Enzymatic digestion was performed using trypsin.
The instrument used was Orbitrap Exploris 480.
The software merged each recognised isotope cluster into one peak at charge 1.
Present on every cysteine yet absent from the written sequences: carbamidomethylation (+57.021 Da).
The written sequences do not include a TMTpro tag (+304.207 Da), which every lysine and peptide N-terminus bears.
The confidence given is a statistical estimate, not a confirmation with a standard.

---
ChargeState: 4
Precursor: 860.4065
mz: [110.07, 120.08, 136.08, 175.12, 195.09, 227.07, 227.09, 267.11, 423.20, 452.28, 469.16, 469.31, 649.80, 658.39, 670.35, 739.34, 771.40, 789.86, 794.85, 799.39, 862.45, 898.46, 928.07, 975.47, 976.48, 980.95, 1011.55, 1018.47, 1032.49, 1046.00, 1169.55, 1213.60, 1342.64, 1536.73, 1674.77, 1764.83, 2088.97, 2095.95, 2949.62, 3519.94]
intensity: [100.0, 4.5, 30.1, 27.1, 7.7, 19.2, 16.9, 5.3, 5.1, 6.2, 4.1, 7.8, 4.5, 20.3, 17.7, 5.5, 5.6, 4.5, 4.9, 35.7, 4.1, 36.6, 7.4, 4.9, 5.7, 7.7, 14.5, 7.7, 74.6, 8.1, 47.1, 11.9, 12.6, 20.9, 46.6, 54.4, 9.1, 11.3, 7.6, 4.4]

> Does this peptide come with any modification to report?
Yes. To report: dioxidation on W2.

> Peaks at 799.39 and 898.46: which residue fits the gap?
The spacing of 99.07 matches valine (V), whose residue mass is 99.07.

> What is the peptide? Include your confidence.
FW[+31.9898]EVISDEHGIDPTGSYHGDSDLQLER [0.90]

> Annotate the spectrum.
110.07 = immonium H; 120.08 = immonium F; 136.08 = immonium Y; 175.12 = y1; 195.09 = HG internal; 267.11 = EH internal; 423.20 = HGID internal; 452.28 = b1; 469.16 = SDEH internal; 658.39 = y5; 670.35 = b2; 771.40 = a3; 799.39 = b3; 898.46 = b4; 975.47 = y8; 976.48 = y8 13C; 1011.55 = b5; 1032.49 = y9; 1169.55 = y10; 1213.60 = b7; 1342.64 = b8; 1536.73 = b10; 1674.77 = y15; 1764.83 = b12; 2088.97 = b16-18

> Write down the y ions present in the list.
y1, y5, y8, y9, y10 and y15.

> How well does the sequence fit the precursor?
The computed m/z is 860.4066; the error is therefore -0.1 ppm.

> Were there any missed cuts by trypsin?
No missed sites.